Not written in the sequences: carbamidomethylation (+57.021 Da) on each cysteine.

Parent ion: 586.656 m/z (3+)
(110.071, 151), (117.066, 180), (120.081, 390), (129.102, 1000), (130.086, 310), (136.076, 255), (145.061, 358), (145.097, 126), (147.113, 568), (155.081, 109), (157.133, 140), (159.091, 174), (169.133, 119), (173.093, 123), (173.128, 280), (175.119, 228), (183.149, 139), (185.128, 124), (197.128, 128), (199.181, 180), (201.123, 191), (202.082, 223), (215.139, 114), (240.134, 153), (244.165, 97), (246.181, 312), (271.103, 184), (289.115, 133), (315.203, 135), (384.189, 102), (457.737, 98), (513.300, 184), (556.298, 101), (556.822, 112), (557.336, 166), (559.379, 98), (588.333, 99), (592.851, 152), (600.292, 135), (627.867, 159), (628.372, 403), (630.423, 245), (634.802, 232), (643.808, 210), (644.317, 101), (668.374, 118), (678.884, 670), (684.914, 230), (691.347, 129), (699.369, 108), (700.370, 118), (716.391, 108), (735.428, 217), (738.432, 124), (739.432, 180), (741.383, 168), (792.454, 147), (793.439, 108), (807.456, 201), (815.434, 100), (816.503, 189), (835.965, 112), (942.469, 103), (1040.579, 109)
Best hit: SGGSLSTKSHWASIIVK, secure, 99%
PTMs: none
Calculated mass: 1756.9472 Da
Share of listed intensity explained: 56%
Peak annotations: 110.07 [imm H], 117.07 [a2], 129.10 [y1-H2O], 130.09 [y1-NH3], 145.06 [b2], 147.11 [y1], 159.09 [imm W], 173.13 [internal-SL-CO], 201.12 [internal-SL], 202.08 [b3], 246.18 [y2], 271.10 [b4-H2O], 289.12 [b4], 384.19 [b5-H2O], 559.38 [y5], 600.29 [b12²⁺], 630.42 [y6], 634.80 [b13-H2O²⁺], 643.81 [b13²⁺], 678.88 [y12²⁺], 691.35 [b14-H2O²⁺], 700.37 [b8-H2O], 735.43 [y13²⁺], 807.46 [y15²⁺], 816.50 [y7], 835.97 [y16²⁺], 942.47 [b10], 1040.58 [y9]

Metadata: Conditions of this sample: run type: standard. Peptides were fragmented with HCD. Source: synthetic peptides.